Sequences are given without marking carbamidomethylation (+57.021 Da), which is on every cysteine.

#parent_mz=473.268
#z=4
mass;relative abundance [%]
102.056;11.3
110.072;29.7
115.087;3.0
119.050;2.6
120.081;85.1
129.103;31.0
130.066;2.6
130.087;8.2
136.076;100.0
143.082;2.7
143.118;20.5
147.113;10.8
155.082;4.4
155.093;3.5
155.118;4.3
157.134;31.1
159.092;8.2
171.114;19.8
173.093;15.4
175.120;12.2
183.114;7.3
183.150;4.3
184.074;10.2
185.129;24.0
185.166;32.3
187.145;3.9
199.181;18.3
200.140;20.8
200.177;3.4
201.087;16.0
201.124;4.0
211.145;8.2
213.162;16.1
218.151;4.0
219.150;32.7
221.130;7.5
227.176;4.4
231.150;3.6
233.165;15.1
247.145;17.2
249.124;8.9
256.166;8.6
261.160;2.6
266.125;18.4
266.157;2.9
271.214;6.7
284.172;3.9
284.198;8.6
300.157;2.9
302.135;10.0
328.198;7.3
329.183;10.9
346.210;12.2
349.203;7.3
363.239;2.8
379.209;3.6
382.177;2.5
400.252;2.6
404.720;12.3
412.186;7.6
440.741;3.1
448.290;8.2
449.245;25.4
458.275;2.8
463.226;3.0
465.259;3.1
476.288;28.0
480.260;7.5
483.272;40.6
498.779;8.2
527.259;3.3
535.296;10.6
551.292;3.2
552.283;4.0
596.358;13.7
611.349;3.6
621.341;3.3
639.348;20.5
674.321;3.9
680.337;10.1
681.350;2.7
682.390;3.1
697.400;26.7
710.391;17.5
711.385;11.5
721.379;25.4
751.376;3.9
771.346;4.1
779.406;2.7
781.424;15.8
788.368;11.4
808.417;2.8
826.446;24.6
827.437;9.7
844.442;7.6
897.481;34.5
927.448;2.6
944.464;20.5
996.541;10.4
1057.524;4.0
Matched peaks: 102.056 (Imm-E), 110.072 (Imm-H), 115.087 (internal AA-CO), 120.081 (Imm-F), 129.103 (y1-H2O), 130.087 (y1-NH3), 136.076 (Imm-Y), 143.082 (internal AA), 143.118 (internal VA-CO), 147.113 (y1), 157.134 (internal AL-CO), 171.114 (internal VA), 173.093 (internal AE-CO), 185.129 (internal AL), 185.166 (internal LV-CO), 200.140 (y2-H2O), 200.177 (a2), 201.087 (internal AE), 201.124 (y2-NH3), 211.145 (b2-NH3), 213.162 (internal LV), 218.151 (y2), 221.130 (internal TF-CO), 249.124 (internal TF), 256.166 (internal AAL), 266.125 (internal HQ), 284.198 (internal ALV), 300.157 (internal VAE), 302.135 (internal AET), 328.198 (y3-H2O), 329.183 (y3-NH3), 346.210 (y3), 349.203 (y6^2), 379.209 (internal IHQ), 382.177 (internal FYA), 404.720 (y7-H2O^2), 412.186 (internal TFY), 448.290 (a4), 449.245 (y8^2), 458.275 (b4-H2O), 465.259 (y4-H2O), 476.288 (b4), 480.260 (internal TIHQ), 483.272 (y4), 498.779 (y9^2), 596.358 (y5), 621.341 (b5-H2O), 639.348 (b5), 682.390 (a6), 697.400 (y6), 710.391 (b6), 781.424 (b7), 826.446 (y7), 897.481 (y8), 996.541 (y9)
Hits:
#1 KVTFYAALVAETIHQAK | firm, 99%
Explained intensity: 74%
Bond coverage: 13 of 16
From protein: Glutathione reductase (gtr-1, Q873E8)
Protein positions: 55-71
Protein's organism: Neurospora crassa
Observed mass: 1889.043 Da
Residues the ladder does not order: K1-F4

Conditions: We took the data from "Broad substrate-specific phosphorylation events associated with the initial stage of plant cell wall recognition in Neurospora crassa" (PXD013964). The biological material was derived from Neurospora crassa. Recorded for this sample: strain: FGSC 2489; genotype: wild type; medium: Vogel's salts, pre-grown on 2% sucrose; treatment: D-xylose; dose: 2 mM; time: 2 minute. Protease for the digest: trypsin. The measurements were made on Q Exactive.